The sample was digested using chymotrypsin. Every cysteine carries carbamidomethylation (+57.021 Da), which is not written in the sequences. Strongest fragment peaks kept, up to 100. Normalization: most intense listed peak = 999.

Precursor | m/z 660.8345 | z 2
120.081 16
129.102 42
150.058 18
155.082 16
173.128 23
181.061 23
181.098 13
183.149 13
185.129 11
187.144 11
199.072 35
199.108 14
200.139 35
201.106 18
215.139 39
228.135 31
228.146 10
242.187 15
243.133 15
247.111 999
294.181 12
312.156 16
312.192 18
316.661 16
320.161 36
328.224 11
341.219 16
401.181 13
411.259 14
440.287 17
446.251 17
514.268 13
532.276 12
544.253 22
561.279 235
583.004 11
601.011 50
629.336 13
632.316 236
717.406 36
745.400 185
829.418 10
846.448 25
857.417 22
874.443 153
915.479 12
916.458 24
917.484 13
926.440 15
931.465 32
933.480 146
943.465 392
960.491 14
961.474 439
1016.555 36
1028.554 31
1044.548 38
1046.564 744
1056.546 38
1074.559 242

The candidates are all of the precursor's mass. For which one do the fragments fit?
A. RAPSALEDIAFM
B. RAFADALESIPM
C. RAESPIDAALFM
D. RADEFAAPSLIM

B - RAFADALESIPM.

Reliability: 0.99
Peak labels: 120.08 -> immonium F, 150.06 -> y1, 185.13 -> internal-AL, 215.14 -> internal-LE-CO, 228.15 -> b2, 243.13 -> internal-LE, 247.11 -> y2, 316.66 -> b6^2+, 446.25 -> b4, 544.25 -> b5-NH3, 561.28 -> b5, 632.32 -> b6, 717.41 -> a7, 745.40 -> b7, 846.45 -> a8, 857.42 -> b8-NH3, 874.44 -> b8, 933.48 -> a9, 943.47 -> b9-H2O, 961.47 -> b9, 1046.56 -> a10, 1056.55 -> b10-H2O, 1074.56 -> b10